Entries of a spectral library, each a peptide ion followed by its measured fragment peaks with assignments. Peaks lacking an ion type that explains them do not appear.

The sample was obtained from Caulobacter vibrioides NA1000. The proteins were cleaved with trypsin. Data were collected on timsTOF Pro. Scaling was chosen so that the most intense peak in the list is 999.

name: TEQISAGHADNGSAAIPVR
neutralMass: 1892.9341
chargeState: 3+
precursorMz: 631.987
peaks:
- {mz: 359.157, intensity: 471, annotation: "b3"}
- {mz: 371.238, intensity: 625, annotation: "y3"}
- {mz: 484.321, intensity: 173, annotation: "y4"}
- {mz: 555.362, intensity: 523, annotation: "y5"}
- {mz: 626.388, intensity: 265, annotation: "y6"}
- {mz: 711.856, intensity: 649, annotation: "y15^2"}
- {mz: 759.876, intensity: 123, annotation: "y16-NH3^2"}
- {mz: 770.437, intensity: 97, annotation: "y8"}
- {mz: 823.436, intensity: 166, annotation: "y17-H2O^2"}
- {mz: 851.426, intensity: 107, annotation: "b18-H2O^2"}
- {mz: 877.424, intensity: 140, annotation: "b9-H2O"}
- {mz: 999.524, intensity: 102, annotation: "y10"}
- {mz: 1070.546, intensity: 178, annotation: "y11"}
- {mz: 1535.801, intensity: 440, annotation: "y16"}
- {mz: 1663.863, intensity: 999, annotation: "y17"}
P(correct): 99%

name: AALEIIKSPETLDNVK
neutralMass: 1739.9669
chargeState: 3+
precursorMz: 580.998
peaks:
- {mz: 230.076, intensity: 74, annotation: "int DN"}
- {mz: 242.187, intensity: 62, annotation: "int IK"}
- {mz: 243.133, intensity: 228, annotation: "int LE"}
- {mz: 314.172, intensity: 53, annotation: "int ALE"}
- {mz: 329.216, intensity: 156, annotation: "int IKS"}
- {mz: 343.199, intensity: 37, annotation: "y3-NH3"}
- {mz: 355.268, intensity: 62, annotation: "int IIK"}
- {mz: 356.218, intensity: 217, annotation: "int LEI"}
- {mz: 357.216, intensity: 81, annotation: "a4"}
- {mz: 360.225, intensity: 169, annotation: "y3"}
- {mz: 367.200, intensity: 72, annotation: "b4-H2O"}
- {mz: 385.207, intensity: 330, annotation: "b4"}
- {mz: 427.255, intensity: 35, annotation: "int ALEI"}
- {mz: 442.230, intensity: 71, annotation: "int KSPE"}
- {mz: 475.251, intensity: 200, annotation: "y4"}
- {mz: 480.280, intensity: 40, annotation: "b5-H2O"}
- {mz: 484.315, intensity: 77, annotation: "int EIIK"}
- {mz: 556.801, intensity: 36, annotation: "y10-H2O^2"}
- {mz: 557.305, intensity: 47, annotation: "y10-H2O^2 13C"}
- {mz: 565.805, intensity: 420, annotation: "y10^2"}
- {mz: 588.333, intensity: 212, annotation: "y5"}
- {mz: 611.379, intensity: 51, annotation: "b6"}
- {mz: 670.305, intensity: 32, annotation: "int PETLDN"}
- {mz: 670.382, intensity: 58, annotation: "y12-NH3^2"}
- {mz: 689.380, intensity: 605, annotation: "y6"}
- {mz: 739.471, intensity: 49, annotation: "b7"}
- {mz: 818.426, intensity: 164, annotation: "y7"}
- {mz: 826.502, intensity: 114, annotation: "b8"}
- {mz: 915.477, intensity: 869, annotation: "y8"}
- {mz: 1002.510, intensity: 67, annotation: "y9"}
- {mz: 1130.604, intensity: 494, annotation: "y10"}
- {mz: 1243.691, intensity: 556, annotation: "y11"}
- {mz: 1356.773, intensity: 759, annotation: "y12"}
- {mz: 1467.804, intensity: 518, annotation: "y13-H2O"}
- {mz: 1485.816, intensity: 999, annotation: "y13"}
- {mz: 1598.902, intensity: 219, annotation: "y14"}
- {mz: 1669.929, intensity: 149, annotation: "y15"}
P(correct): 99%

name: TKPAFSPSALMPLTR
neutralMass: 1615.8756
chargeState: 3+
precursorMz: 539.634
peaks:
- {mz: 230.147, intensity: 18, annotation: "b2"}
- {mz: 243.656, intensity: 49, annotation: "y4^2"}
- {mz: 256.127, intensity: 30, annotation: "int PSA"}
- {mz: 316.166, intensity: 27, annotation: "int PAF"}
- {mz: 369.213, intensity: 29, annotation: "int PSAL"}
- {mz: 372.223, intensity: 38, annotation: "y3-NH3"}
- {mz: 389.250, intensity: 137, annotation: "y3"}
- {mz: 403.196, intensity: 50, annotation: "int PAFS"}
- {mz: 468.302, intensity: 17, annotation: "y4-H2O"}
- {mz: 469.278, intensity: 31, annotation: "y4-NH3"}
- {mz: 486.304, intensity: 999, annotation: "y4"}
- {mz: 545.311, intensity: 92, annotation: "b5"}
- {mz: 587.280, intensity: 60, annotation: "int PAFSPS"}
- {mz: 599.327, intensity: 22, annotation: "y5-H2O"}
- {mz: 614.326, intensity: 18, annotation: "b6-H2O"}
- {mz: 617.344, intensity: 355, annotation: "y5"}
- {mz: 632.338, intensity: 51, annotation: "b6"}
- {mz: 694.371, intensity: 26, annotation: "y13^2"}
- {mz: 730.429, intensity: 148, annotation: "y6"}
- {mz: 798.418, intensity: 144, annotation: "b8-H2O"}
- {mz: 801.466, intensity: 37, annotation: "y7"}
- {mz: 816.423, intensity: 68, annotation: "b8"}
- {mz: 887.472, intensity: 234, annotation: "b9"}
- {mz: 985.545, intensity: 100, annotation: "y9"}
- {mz: 1000.537, intensity: 33, annotation: "b10"}
P(correct): 99%

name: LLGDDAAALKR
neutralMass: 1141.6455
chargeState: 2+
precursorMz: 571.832
peaks:
- {mz: 199.181, intensity: 21, annotation: "a2"}
- {mz: 373.134, intensity: 30, annotation: "int DDAA"}
- {mz: 399.221, intensity: 17, annotation: "b4"}
- {mz: 399.268, intensity: 33, annotation: "y3-NH3"}
- {mz: 416.294, intensity: 61, annotation: "y3"}
- {mz: 430.237, intensity: 45, annotation: "y8^2"}
- {mz: 450.238, intensity: 35, annotation: "y9-NH3^2"}
- {mz: 458.749, intensity: 56, annotation: "y9^2"}
- {mz: 487.338, intensity: 231, annotation: "y4"}
- {mz: 506.280, intensity: 53, annotation: "y10-H2O^2"}
- {mz: 515.289, intensity: 311, annotation: "y10^2"}
- {mz: 558.377, intensity: 180, annotation: "y5"}
- {mz: 562.827, intensity: 36, annotation: "precursor-H2O^2"}
- {mz: 567.275, intensity: 61, annotation: "b6-H2O"}
- {mz: 629.409, intensity: 327, annotation: "y6"}
- {mz: 726.430, intensity: 30, annotation: "y7-H2O"}
- {mz: 727.365, intensity: 21, annotation: "b8"}
- {mz: 744.440, intensity: 315, annotation: "y7"}
- {mz: 840.450, intensity: 17, annotation: "b9"}
- {mz: 842.449, intensity: 18, annotation: "y8-NH3"}
- {mz: 859.463, intensity: 114, annotation: "y8"}
- {mz: 898.477, intensity: 90, annotation: "y9-H2O"}
- {mz: 916.485, intensity: 999, annotation: "y9"}
- {mz: 1029.568, intensity: 274, annotation: "y10"}
P(correct): 99%

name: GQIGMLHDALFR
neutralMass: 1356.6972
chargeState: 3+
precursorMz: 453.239
peaks:
- {mz: 223.155, intensity: 15, annotation: "int LH-CO"}
- {mz: 251.150, intensity: 20, annotation: "int LH"}
- {mz: 253.093, intensity: 51, annotation: "int HD"}
- {mz: 300.158, intensity: 14, annotation: "int DAL"}
- {mz: 302.152, intensity: 68, annotation: "int IGM"}
- {mz: 305.160, intensity: 22, annotation: "y2-NH3"}
- {mz: 322.187, intensity: 71, annotation: "y2"}
- {mz: 324.132, intensity: 24, annotation: "int HDA"}
- {mz: 370.699, intensity: 21, annotation: "y6-H2O^2"}
- {mz: 435.270, intensity: 68, annotation: "y3"}
- {mz: 437.213, intensity: 14, annotation: "int LHDA"}
- {mz: 506.309, intensity: 372, annotation: "y4"}
- {mz: 577.814, intensity: 13, annotation: "y10-H2O^2"}
- {mz: 604.311, intensity: 42, annotation: "y5-NH3"}
- {mz: 621.335, intensity: 740, annotation: "y5"}
- {mz: 741.367, intensity: 49, annotation: "y6-NH3"}
- {mz: 758.395, intensity: 999, annotation: "y6"}
- {mz: 871.480, intensity: 291, annotation: "y7"}
- {mz: 1002.523, intensity: 118, annotation: "y8"}
- {mz: 1059.540, intensity: 470, annotation: "y9"}
- {mz: 1172.622, intensity: 175, annotation: "y10"}
- {mz: 1283.659, intensity: 96, annotation: "y11-NH3"}
P(correct): 99%